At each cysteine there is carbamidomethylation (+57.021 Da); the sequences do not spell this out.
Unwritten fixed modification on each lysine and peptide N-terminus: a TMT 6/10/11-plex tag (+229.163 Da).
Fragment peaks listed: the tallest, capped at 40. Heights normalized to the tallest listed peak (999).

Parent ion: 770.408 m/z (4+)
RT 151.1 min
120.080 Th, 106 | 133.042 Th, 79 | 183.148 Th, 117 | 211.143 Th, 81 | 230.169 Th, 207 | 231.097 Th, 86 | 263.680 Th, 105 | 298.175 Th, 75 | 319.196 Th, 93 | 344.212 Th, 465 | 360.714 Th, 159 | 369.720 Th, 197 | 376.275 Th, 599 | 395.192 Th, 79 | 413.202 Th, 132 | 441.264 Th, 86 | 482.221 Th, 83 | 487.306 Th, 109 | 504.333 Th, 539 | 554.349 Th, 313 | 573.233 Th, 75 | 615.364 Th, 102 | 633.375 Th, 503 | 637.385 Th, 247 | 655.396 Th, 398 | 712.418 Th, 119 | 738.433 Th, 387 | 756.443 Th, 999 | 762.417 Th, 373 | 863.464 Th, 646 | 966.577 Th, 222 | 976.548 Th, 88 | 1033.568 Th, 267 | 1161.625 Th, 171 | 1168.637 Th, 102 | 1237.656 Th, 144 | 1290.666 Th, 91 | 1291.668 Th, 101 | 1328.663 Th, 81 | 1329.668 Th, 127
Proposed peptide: NPLTTPLSDCIFTVEGAGLTEEQK
Chance of being right: 99%
Elemental formula: C129[13C]8H222N30[15N]2O45S
Theoretical neutral mass: 3077.5997 Da
Matched intensity: 89%
Cleavages seen: 17 of 23
Organism: Felis catus
Order taken from the database: P6-L7, S8-D9, I11-V14, G16-A17
Fragment assignments: imm. F 120.08, imm. C(cam) 133.04, int. PL-CO 183.15, int. PL 211.14, intact tag 230.17, int. TE 231.10, int. PLS 298.18, b1 344.21, y1 376.28, int. PLSD 413.20, b2 441.26, y2-NH3 487.31, y2 504.33, b3 554.35, int. PLSDC 573.23, y3-H2O 615.36, y3 633.38, b4-H2O 637.39, b4 655.40, b5-H2O 738.43, b5 756.44, y4 762.42, y5 863.46, b7 966.58, y6 976.55, y7 1033.57, y9 1161.63, b9 1168.64, y10 1290.67, y10 isotope 1291.67, b10 1328.66, b10 isotope 1329.67

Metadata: The biological source of the sample is Felis catus. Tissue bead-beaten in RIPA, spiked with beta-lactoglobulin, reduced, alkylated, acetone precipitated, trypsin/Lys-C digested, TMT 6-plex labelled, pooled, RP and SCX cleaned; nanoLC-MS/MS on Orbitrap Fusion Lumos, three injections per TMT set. Recorded for this sample: material: kidney cortex. Digest: trypsin. The mass spectrometer used for acquisition was Orbitrap Fusion Lumos.